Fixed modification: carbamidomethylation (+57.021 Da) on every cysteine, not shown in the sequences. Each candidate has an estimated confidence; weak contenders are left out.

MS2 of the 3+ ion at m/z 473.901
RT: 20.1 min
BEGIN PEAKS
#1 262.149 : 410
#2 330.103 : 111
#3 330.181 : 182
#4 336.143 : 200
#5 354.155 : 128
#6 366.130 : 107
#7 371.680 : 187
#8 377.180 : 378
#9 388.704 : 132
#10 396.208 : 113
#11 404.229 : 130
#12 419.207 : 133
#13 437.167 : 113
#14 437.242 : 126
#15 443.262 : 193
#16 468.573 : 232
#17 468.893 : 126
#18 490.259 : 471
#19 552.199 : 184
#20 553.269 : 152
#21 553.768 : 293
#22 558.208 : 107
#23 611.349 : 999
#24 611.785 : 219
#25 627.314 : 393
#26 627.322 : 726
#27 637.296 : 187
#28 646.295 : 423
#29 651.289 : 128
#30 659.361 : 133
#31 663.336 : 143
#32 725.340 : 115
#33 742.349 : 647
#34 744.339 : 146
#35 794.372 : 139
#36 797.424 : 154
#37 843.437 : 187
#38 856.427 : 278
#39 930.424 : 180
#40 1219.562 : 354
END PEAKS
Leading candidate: KADSYIDHIDSR [very strong, 99%]
Mods: none
Chemical formula: C60H94N18O22
Intensity explained: 42%
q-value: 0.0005
Organism: Caulobacter vibrioides
Cleavage: one end was not made by the enzyme
Assignments: y2 at 262.149, int. DSY at 366.130, y6^2 at 371.680, y3 at 377.180, y7-H2O^2 at 419.207, int. ADSY at 437.167, y4 at 490.259, y9^2 at 553.269, y5 at 627.322, y11-H2O^2 at 637.296, y11^2 at 646.295, y6 at 742.349, b8 at 930.424

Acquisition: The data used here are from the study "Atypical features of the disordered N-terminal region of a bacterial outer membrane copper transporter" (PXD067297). Sample source (organism): Caulobacter vibrioides NA1000. Sample details: strain: NA1000; medium: PYE. Digest: trypsin. MS/MS acquired on timsTOF Pro.